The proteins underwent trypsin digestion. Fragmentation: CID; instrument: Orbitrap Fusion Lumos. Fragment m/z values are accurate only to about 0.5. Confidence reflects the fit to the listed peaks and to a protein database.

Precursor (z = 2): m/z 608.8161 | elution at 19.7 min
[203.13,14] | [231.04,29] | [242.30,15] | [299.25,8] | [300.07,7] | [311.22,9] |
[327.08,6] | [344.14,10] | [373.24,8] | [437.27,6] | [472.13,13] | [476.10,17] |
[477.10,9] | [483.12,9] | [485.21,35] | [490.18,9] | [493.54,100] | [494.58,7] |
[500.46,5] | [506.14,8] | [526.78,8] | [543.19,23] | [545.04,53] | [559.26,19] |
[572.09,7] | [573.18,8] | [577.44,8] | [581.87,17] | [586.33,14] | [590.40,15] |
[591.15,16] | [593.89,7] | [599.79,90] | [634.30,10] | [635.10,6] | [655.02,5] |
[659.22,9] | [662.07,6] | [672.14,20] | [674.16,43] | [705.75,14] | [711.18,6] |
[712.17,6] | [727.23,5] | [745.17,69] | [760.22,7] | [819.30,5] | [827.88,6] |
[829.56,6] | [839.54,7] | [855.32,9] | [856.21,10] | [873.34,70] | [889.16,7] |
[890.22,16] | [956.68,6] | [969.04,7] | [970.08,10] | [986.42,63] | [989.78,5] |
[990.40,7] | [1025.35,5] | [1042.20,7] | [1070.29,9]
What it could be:
  VMIQAEPEATK | 99%
PTMs: none; Monoisotopic mass: 1215.6169 Da; Cleavages seen: 7 of 10; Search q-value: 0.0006; Measured neutral mass: 1215.618 Da; Order not fixed by the main ion series: P7-T10
Peak identities:
[203.13,14] [a(2)] | [231.04,29] [b(2)] | [242.30,15] [?] | [299.25,8] [?] | [300.07,7] [?] | [311.22,9] [?] |
[327.08,6] [b(3)-NH3] | [344.14,10] [b(3)] | [373.24,8] [y(7)^2] | [437.27,6] [y(8)^2] | [472.13,13] [b(4)] | [476.10,17] [?] |
[477.10,9] [?] | [483.12,9] [?] | [485.21,35] [?] | [490.18,9] [?] | [493.54,100] [y(9)^2] | [494.58,7] [?] |
[500.46,5] [?] | [506.14,8] [?] | [526.78,8] [?] | [543.19,23] [b(5)] | [545.04,53] [y(5)] | [559.26,19] [y(10)^2] |
[572.09,7] [?] | [573.18,8] [?] | [577.44,8] [?] | [581.87,17] [?] | [586.33,14] [?] | [590.40,15] [?] |
[591.15,16] [?] | [593.89,7] [?] | [599.79,90] [p-H2O^2] | [634.30,10] [?] | [635.10,6] [?] | [655.02,5] [?] |
[659.22,9] [?] | [662.07,6] [?] | [672.14,20] [b(6)] | [674.16,43] [y(6)] | [705.75,14] [?] | [711.18,6] [?] |
[712.17,6] [?] | [727.23,5] [y(7)-H2O] | [745.17,69] [y(7)] | [760.22,7] [?] | [819.30,5] [?] | [827.88,6] [?] |
[829.56,6] [?] | [839.54,7] [?] | [855.32,9] [y(8)-H2O] | [856.21,10] [y(8)-NH3] | [873.34,70] [y(8)] | [889.16,7] [?] |
[890.22,16] [?] | [956.68,6] [?] | [969.04,7] [?] | [970.08,10] [?] | [986.42,63] [y(9)] | [989.78,5] [?] |
[990.40,7] [?] | [1025.35,5] [?] | [1042.20,7] [?] | [1070.29,9] [b(10)]